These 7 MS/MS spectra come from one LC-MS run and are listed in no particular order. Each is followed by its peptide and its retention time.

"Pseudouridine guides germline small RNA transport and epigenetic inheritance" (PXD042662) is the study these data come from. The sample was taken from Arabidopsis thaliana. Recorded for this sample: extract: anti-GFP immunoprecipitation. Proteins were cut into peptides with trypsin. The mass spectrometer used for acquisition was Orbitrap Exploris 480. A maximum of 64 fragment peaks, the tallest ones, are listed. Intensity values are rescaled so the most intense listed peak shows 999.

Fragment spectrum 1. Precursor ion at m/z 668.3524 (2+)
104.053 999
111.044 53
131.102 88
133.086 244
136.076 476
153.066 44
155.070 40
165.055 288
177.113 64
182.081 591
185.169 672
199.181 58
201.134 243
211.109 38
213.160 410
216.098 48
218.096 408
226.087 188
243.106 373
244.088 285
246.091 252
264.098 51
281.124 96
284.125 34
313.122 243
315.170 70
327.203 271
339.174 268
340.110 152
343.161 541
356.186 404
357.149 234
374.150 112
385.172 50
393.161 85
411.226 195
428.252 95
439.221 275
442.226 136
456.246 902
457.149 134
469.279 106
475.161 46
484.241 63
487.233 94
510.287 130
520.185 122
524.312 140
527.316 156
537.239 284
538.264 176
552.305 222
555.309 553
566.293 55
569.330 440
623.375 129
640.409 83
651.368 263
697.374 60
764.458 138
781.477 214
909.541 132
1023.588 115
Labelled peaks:
mz,ion
182.081,y1
313.122,y2
213.160,b2
327.203,b3
456.246,b4
555.309,b5
781.477,b7
909.541,b8
1023.588,b9
439.221,b4-NH3
651.368,b6-NH3
764.458,b7-NH3
428.252,a4
527.316,a5
218.096,internal NM-CO
246.091,internal NM
343.161,internal NEV
374.150,internal QNM
469.279,internal LLQN
487.233,internal LQNM
104.053,M immonium
136.076,Y immonium
Suggested sequence: VLNEVLLQNMY
Match probability: 99%
Retention time: 77.1 min

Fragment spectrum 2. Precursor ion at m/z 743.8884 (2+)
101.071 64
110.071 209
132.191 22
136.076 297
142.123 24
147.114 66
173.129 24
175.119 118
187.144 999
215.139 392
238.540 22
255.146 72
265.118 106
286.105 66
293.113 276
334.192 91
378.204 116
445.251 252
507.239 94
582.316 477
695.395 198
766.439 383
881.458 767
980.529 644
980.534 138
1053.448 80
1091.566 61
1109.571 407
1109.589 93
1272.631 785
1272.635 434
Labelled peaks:
mz,ion
175.119,y1
445.251,y5
582.316,y6
695.395,y7
766.439,y8
881.458,y9
980.529,y10
1109.571,y11
1272.635,y12
215.139,b2
378.204,b3
507.239,b4
1091.566,y11-H2O
187.144,a2
265.118,internal YE-CO
293.113,internal YE
110.071,H immonium
136.076,Y immonium
Suggested sequence: TIYEVDALHGGGVR
Match probability: 99%
Retention time: 33.6 min

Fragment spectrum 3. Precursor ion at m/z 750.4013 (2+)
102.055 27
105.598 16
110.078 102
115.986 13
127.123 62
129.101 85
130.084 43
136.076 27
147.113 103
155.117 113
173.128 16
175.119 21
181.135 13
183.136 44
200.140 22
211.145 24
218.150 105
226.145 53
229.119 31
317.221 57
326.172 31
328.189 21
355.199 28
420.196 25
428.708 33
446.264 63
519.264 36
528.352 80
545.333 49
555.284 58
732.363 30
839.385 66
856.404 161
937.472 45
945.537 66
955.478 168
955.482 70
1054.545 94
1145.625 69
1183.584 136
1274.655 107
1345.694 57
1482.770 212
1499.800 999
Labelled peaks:
mz,ion
147.113,y1
218.150,y2
317.221,y3
446.264,y4
545.333,y5
945.537,y9
1145.625,y11
1274.655,y12
1345.694,y13
155.117,b1
355.199,b3
555.284,b5
856.404,b8
428.708,b8++
955.478,b9
1054.545,b10
1183.584,b11
130.084,y1-NH3
200.140,y2-H2O
839.385,b8-NH3
420.196,b8-NH3++
937.472,b9-H2O
519.264,b10-NH3++
127.123,a1
1499.800,precursor
229.119,internal VE
328.189,internal VVE
102.055,E immonium
Suggested sequence: [+26.0157]-KAEAETEAVVEVAK
Match probability: 90%
Retention time: 28.6 min

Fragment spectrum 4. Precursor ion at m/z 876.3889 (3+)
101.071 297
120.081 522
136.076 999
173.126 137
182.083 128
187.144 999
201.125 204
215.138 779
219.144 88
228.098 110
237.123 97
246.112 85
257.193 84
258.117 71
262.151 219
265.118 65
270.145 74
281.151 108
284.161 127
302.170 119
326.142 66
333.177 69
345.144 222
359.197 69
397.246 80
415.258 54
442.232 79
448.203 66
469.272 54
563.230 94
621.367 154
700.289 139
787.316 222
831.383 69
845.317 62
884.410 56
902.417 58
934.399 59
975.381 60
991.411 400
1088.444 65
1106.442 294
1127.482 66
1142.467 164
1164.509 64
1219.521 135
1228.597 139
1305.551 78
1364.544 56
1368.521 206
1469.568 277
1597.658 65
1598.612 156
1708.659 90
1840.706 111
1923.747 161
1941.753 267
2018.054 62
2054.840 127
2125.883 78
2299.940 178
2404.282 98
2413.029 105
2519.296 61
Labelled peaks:
mz,ion
333.177,y3
448.203,y4
563.230,y5
700.289,y6
787.316,y7
934.399,y8
991.411,y9
1106.442,y10
1219.521,y11
1368.521,y12
1469.568,y13
1598.612,y14
1840.706,y16
1941.753,y17
2054.840,y18
2125.883,y19
2299.940,y21
2413.029,y22
215.138,b2
415.258,b4
1708.659,y15-H2O
1923.747,y17-H2O
397.246,b4-H2O
187.144,a2
201.125,internal IS
101.071,Q immonium
120.081,F immonium
Suggested sequence: TLISSAITNQETC[+45.9877]LDGFSHDDADK
Match probability: 99%
Retention time: 70.2 min

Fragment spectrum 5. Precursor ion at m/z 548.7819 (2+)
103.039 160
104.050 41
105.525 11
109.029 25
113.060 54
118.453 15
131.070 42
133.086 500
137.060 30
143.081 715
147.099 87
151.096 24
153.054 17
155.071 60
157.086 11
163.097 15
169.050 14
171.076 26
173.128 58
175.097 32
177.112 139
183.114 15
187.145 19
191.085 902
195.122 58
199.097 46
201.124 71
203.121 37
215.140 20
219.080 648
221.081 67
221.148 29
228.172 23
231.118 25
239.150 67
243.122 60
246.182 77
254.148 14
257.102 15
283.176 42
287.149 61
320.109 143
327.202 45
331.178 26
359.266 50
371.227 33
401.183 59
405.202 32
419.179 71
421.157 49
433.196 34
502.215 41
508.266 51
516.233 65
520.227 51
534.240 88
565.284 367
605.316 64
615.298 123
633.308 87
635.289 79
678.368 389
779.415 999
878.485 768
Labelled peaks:
mz,ion
246.182,y2
359.266,y3
508.266,y4
565.284,y5
678.368,y6
779.415,y7
878.485,y8
219.080,b2
228.172,y2-H2O
331.178,y6-NH3++
401.183,b4-H2O
191.085,a2
173.128,internal VT-CO
183.114,internal VT-H2O
187.145,internal TL-CO
201.124,internal VT
203.121,internal MV-CO
215.140,internal TL
231.118,internal MV
320.109,internal LGC[+45.9877]
371.227,internal VTLG
419.179,internal GC[+45.9877]LV
421.157,internal TLGC[+45.9877]
433.196,internal LGC[+45.9877]L
Suggested sequence: SMVTLGC[+45.9877]LVK
Match probability: 99%
Retention time: 65.3 min

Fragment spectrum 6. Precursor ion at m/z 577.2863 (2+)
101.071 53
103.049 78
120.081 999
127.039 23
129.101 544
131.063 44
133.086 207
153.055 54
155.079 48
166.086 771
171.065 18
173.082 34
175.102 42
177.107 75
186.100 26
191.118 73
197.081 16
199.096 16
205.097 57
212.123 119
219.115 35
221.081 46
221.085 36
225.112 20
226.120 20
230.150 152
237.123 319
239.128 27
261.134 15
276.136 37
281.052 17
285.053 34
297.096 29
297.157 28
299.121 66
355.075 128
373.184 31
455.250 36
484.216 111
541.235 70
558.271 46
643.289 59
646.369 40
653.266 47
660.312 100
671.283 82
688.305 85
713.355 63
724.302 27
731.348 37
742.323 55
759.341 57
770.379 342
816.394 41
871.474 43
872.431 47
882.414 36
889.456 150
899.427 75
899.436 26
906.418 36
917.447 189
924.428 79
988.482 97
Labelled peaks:
mz,ion
166.086,y1
237.123,y2
924.428,y9
230.150,b2
713.355,b7
770.379,b8
917.447,b9
988.482,b10
906.418,y9-H2O
899.436,b9-H2O
889.456,a9
205.097,internal GF
276.136,internal GFA
484.216,internal PNSGQ
541.235,internal PNSGQG
101.071,Q immonium
120.081,F immonium
Suggested sequence: TKPNSGQGFAF
Match probability: 98%
Retention time: 38.5 min

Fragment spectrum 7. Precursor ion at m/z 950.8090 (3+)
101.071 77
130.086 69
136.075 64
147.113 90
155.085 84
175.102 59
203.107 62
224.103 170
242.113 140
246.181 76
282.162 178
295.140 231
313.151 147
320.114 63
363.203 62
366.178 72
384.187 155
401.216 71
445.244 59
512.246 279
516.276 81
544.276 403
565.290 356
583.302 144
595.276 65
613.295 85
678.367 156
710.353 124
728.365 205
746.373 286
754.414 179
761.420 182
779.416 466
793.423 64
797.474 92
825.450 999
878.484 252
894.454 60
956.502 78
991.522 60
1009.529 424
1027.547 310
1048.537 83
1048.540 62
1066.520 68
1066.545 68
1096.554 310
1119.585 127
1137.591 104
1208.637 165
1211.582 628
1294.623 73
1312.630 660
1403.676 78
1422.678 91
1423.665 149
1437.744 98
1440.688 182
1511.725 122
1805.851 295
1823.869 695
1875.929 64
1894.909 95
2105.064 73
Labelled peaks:
mz,ion
147.113,y1
246.181,y2
678.367,y6
779.416,y7
878.484,y8
1009.529,y9
1096.554,y10
1211.582,y11
1312.630,y12
1440.688,y13
1511.725,y14
1823.869,y18
1894.909,y19
583.302,b6
746.373,b7
956.502,b9
1027.547,b10
130.086,y1-NH3
991.522,y9-H2O
1294.623,y12-H2O
1422.678,y13-H2O
1423.665,y13-NH3
1805.851,y18-H2O
728.365,b7-H2O
224.103,internal PGS-H2O
242.113,internal PGS
313.151,internal APGS
384.187,internal PGSAA
445.244,internal YPLA
512.246,internal PGSAAQ
544.276,internal PPSVY
101.071,Q immonium
136.075,Y immonium
Suggested sequence: TTPPSVYPLAPGSAAQTN[+0.9840]SMVTLGC[+45.9877]LVK
Match probability: 99%
Retention time: 84.1 min